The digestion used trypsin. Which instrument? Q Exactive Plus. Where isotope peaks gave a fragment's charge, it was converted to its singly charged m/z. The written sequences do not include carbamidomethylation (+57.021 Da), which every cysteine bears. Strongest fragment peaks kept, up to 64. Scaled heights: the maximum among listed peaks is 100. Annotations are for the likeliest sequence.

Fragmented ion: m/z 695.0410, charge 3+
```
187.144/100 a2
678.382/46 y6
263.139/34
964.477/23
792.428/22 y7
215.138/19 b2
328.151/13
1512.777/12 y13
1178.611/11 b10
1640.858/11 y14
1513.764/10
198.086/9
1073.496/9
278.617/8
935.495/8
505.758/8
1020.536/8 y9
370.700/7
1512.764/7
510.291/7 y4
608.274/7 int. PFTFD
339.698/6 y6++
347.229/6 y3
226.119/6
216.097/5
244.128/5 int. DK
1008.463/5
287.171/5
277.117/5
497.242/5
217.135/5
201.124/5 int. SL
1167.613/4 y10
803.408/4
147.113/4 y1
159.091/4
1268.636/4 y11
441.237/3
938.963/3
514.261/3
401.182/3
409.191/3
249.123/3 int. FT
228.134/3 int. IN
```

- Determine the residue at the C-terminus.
  Lysine (K)

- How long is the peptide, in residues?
  Residue count: 18.

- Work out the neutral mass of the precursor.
  Mass (neutral) 2082.101 Da, computed as (m/z − 1.00728) × 3.

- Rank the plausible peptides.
  TILDKPFTFDINPAYSLK, probability 99%

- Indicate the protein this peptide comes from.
  Aminopeptidase (SAMN05444388_11423, A0A1M5UJM0), residues 616 to 633.

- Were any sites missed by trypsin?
  No missed cleavages.